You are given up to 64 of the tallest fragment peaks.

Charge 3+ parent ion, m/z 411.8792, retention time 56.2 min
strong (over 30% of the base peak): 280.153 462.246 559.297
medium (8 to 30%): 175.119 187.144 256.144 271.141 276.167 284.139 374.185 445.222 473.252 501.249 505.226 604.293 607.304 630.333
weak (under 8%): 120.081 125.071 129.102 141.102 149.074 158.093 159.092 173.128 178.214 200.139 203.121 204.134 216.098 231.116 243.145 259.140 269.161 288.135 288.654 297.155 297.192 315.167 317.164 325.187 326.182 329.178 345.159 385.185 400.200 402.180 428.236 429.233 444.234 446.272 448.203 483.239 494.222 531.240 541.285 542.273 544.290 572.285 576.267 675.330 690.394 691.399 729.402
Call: MK(gg)MVAPWTR
P(correct): 99%
Chemical formula: C54H88N16O13S2; Calculated mass: 1232.6158 Da; Mass error: -0.0 ppm; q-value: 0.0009; Measured neutral mass: 1232.616 Da; Termini: one end was not made by the enzyme; Stretches of unproven order: M1-K2
Peak labels: 559.297 y4, 462.246 y3, 280.153 y4^2, 276.167 y2, 175.119 y1, 505.226 b3, 604.293 b4, 374.185 b2, 630.333 y5, 284.139 PW internal, 445.222 y3-NH3, 256.144 PW-CO internal, 473.252 K(gg)MV internal, 542.273 y4-NH3, 675.330 b5, 544.290 K(gg)MVA internal, 159.092 imm(W), 203.121 MV-CO internal, 259.140 y2-NH3, 729.402 y6, 158.093 y1-NH3, 288.135 WT internal, 444.234 y3-H2O, 231.116 MV internal, 385.185 PWT internal, 541.285 y4-H2O

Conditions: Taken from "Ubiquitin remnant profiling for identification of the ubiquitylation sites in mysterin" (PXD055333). The sample is from Homo sapiens. Peptides were generated by digestion with trypsin. Instrument used: Orbitrap Fusion Lumos. Fragmentation used: HCD.